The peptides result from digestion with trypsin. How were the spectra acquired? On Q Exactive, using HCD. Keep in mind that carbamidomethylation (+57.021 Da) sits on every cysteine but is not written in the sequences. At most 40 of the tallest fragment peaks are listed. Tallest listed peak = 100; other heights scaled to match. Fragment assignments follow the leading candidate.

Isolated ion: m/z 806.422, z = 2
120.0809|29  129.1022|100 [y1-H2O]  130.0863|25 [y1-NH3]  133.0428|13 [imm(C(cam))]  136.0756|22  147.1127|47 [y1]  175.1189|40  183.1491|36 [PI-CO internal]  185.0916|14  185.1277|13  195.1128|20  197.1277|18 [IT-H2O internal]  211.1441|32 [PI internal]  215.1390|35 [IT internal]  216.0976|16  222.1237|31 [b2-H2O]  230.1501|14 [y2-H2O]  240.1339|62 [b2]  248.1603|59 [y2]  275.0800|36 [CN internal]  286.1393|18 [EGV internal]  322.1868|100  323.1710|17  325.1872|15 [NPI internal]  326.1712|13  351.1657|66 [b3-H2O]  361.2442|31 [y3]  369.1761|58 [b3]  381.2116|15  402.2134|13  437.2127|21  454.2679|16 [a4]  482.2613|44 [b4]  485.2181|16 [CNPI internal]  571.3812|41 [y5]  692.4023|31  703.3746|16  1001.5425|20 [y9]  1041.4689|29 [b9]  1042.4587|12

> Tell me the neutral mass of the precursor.
1610.829 Da, which is the difference m/z − 1.00728 multiplied by 2.

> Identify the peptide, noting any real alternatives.
[-17.0265]-QKELEGVCNPIITK
Conf.: 0.99
Other possibilities: none close

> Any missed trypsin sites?
1 found, after K2.

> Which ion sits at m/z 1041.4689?
m/z 1041.4689 is b9: the first 9 residues (QKELEGVCN), charge 1+.

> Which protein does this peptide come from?
Heat shock 70 kDa protein cognate 4 (Hsc70-4, P11147), residues 596 to 609.

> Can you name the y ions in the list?
y1, y2, y3, y5 and y9.